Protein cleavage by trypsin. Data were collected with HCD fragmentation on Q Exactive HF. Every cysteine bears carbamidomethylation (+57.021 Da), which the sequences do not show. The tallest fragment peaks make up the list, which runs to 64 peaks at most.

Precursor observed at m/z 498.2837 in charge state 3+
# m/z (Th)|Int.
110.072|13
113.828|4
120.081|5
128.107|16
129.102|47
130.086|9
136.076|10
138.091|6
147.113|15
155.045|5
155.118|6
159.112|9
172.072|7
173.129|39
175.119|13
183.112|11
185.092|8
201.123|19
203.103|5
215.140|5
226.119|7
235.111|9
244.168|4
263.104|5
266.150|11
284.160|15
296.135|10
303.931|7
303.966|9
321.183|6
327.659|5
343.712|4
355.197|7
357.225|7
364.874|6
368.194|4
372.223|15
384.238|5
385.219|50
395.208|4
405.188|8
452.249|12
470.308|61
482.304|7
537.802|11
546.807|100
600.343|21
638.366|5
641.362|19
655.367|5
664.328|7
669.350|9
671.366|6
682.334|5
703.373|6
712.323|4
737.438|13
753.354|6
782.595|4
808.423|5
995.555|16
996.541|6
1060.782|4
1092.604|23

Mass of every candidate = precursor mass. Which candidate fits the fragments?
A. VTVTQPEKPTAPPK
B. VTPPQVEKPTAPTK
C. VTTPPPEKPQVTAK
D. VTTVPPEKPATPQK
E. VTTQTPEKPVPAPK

Best fit: D
A count of matched b and y ions gives 5 for A, 2 for B, 2 for C, 9 for D and 3 for E.

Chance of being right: 99%
Interpreted peaks: {"129.10": "y(1)-H2O", "130.09": "y(1)-NH3", "138.09": "y(2)^2", "147.11": "y(1)", "173.13": "a(2)", "183.11": "b(2)-H2O", "201.12": "b(2)", "284.16": "b(3)-H2O", "321.18": "y(6)^2", "355.20": "y(3)-NH3", "372.22": "y(3)", "452.25": "int(PPEK)", "537.80": "y(10)-H2O^2", "546.81": "y(10)^2", "641.36": "y(6)", "995.56": "y(9)", "1092.60": "y(10)"}